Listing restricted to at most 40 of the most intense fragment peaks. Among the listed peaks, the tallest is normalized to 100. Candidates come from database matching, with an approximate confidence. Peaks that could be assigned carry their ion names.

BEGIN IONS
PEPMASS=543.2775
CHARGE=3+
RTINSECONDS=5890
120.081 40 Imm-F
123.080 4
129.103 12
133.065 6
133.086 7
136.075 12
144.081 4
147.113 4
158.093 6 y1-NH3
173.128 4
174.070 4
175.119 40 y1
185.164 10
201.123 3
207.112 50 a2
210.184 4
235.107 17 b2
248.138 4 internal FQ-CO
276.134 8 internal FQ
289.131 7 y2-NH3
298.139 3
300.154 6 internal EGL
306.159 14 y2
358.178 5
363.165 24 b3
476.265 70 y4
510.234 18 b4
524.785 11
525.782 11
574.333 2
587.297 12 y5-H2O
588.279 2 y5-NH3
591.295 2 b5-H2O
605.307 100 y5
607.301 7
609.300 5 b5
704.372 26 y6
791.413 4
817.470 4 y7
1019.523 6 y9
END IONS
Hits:
1. SFQFVSDLVEGLMR	99%
Elemental formula: C73H114N18O22S; Error: +1.9 ppm; Bond coverage: 10 of 13; Measured neutral mass: 1626.811 Da; Order not fixed by the main ion series: S1-F2, S6-D7, G11-L12

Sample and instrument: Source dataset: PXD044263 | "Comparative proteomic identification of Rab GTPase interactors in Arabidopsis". Organism(s): Arabidopsis thaliana. The sample: strain: Col-0; material: roots; treatment: naphthyl acetic acid; dose: 5 µM; time: 3 days after treatment (17 days growth); medium: 0.3x Murashige and Skoog, 1% sucrose, liquid; extract: anti-GFP co-immunoprecipitation of crosslinked microsomes. Protease used: trypsin. The mass spectrometer used for acquisition was Q Exactive.